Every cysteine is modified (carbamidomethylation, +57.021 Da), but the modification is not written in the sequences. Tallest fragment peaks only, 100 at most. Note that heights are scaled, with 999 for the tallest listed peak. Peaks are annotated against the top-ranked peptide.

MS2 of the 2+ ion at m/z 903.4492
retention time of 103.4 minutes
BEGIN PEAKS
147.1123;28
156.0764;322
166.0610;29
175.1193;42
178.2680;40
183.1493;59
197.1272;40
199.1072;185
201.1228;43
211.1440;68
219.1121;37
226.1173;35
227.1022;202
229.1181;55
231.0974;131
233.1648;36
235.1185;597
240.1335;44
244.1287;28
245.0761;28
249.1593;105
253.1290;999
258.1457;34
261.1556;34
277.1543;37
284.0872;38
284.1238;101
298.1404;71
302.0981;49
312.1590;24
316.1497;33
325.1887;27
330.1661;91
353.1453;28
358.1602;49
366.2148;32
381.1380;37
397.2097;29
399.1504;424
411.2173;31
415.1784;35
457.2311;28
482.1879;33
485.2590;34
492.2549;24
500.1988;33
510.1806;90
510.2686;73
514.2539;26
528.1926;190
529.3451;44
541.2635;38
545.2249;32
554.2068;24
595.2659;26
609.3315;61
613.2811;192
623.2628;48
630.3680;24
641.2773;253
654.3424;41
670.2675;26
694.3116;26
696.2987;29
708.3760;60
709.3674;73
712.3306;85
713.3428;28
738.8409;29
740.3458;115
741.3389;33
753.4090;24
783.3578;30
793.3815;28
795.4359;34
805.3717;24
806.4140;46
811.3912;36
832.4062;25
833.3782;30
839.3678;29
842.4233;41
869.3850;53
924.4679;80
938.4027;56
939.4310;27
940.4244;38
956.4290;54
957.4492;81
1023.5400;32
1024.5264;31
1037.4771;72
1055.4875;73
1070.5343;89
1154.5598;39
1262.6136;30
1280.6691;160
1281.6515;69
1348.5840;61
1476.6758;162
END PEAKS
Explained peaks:
156.0764,y1 +H
253.1290,y2 +P
366.2148,y3 +I
510.2686,y5 +GS
609.3315,y6 +V
795.4359,y8 +SV
924.4679,y9 +E
1023.5400,y10 +V
832.4062,y16(2+)
240.1335,b3 +AAP
670.2675,b7
783.3578,b8 +L
235.1185,y2-18
492.2549,y5-18
226.1173,int(VGS-18)
244.1287,int(VGS)
258.1457,int(GSI)
284.0872,int(EGD-18)
284.1238,int(PEG)
298.1404,int(APE)
302.0981,int(EGD)
316.1497,int(VES)
358.1602,int(DEL)
399.1504,int(PEGD)
415.1784,int(GDEL)
457.2311,int(DELV)
528.1926,int(PEGDE)
641.2773,int(PEGDEL)
Top hit: AAPEGDELVESVVGSIPH 0.99
Modifications: none | Molecular formula: C78H124N20O29 | Mass error: -0.3 ppm | Share of listed intensity explained: 48% | Bond coverage: 11 of 17 | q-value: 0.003 | Precursor neutral mass: 1804.884 Da

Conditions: Sample conditions: organism: Cuerna striata; material: spermatostyles (pooled from several males); extract: SDS-PAGE gel slice, in-gel tryptic digest; fraction: gel slice 2. Digestion protease: trypsin. MS/MS acquired on Orbitrap Fusion Lumos.